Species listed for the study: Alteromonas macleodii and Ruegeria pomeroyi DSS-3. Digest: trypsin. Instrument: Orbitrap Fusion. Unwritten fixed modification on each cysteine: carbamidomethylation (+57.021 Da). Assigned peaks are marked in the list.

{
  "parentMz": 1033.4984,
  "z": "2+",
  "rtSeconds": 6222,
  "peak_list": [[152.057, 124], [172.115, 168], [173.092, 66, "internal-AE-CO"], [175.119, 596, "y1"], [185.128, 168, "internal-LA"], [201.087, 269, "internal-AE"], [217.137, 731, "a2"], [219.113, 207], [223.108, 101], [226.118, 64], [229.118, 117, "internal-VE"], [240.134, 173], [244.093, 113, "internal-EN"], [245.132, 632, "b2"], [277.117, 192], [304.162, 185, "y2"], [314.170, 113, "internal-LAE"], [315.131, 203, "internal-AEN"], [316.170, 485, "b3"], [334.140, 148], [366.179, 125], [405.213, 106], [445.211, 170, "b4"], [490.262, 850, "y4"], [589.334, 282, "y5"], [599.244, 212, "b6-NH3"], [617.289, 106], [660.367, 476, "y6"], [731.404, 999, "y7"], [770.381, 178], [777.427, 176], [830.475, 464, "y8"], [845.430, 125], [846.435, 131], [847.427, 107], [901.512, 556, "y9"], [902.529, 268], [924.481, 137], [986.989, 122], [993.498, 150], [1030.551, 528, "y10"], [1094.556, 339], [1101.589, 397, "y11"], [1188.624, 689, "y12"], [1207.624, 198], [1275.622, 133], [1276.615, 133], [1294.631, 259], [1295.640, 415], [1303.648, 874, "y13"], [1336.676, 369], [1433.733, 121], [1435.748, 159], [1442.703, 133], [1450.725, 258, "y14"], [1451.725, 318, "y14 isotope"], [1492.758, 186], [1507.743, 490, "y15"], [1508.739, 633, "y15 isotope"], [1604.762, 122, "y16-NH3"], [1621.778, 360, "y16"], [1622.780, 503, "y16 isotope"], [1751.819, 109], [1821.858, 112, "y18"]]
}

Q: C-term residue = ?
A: Arginine (R)

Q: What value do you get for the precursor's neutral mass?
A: 2064.982 Da = 2 × (m/z − 1.00728).

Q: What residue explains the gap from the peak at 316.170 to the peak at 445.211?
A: Delta = 129.041; match: glutamate (E) (residue mass 129.043).

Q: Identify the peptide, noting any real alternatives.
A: MLAENGFDSAEAVAAVSVER (0.99)

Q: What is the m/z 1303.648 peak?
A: m/z: 1303.648 | Ion: y13 | Description: the last 13 residues (DSAEAVAAVSVER), charge 1+

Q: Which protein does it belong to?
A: Helix-hairpin-helix DNA-binding motif class 1 domain-containing protein (SPO2326, Q5LR06, Ruegeria pomeroyi), residues 17 to 36.

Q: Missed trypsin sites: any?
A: None present.